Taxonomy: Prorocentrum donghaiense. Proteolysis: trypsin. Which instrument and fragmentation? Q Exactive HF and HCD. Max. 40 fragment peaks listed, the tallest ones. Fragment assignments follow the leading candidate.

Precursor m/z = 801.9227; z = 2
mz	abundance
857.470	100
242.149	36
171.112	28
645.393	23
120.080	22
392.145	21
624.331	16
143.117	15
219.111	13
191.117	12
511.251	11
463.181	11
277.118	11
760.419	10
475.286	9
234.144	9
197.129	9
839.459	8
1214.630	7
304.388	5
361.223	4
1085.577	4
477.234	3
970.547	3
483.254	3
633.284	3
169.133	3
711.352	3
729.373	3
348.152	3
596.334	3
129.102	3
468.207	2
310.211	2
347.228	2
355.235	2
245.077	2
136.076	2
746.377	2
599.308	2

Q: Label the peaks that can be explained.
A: 234.144: y_2 +SK, 475.286: y_5 +AAV, 645.393: y_7 +GL, 760.419: y_8 +N[+0.9840], 857.470: y_9 +P, 970.547: y_10 +I, 1085.577: y_11 +D, 1214.630: y_12 +E, 171.112: b_2 +GL, 242.149: b_3 +A, 633.284: b_6 +FED, 746.377: b_7 +I, 129.102: y_1-H2O, 839.459: y_9-H2O, 599.308: y_12-NH3^2+, 143.117: a_2, 191.117: internal-AF-CO, 219.111: internal-AF, 245.077: internal-ED, 277.118: internal-FE, 348.152: internal-AFE, 355.235: internal-LAAV, 392.145: internal-FED, 463.181: internal-AFED, 120.080: F immonium

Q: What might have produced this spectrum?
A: GLAFEDIPN[+0.9840]GLAAVSK
How sure: very high

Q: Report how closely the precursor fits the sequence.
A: The calculated m/z equals 801.9223; accordingly, the error equals +0.5 ppm.

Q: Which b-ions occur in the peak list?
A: b2, b3, b6 and b7.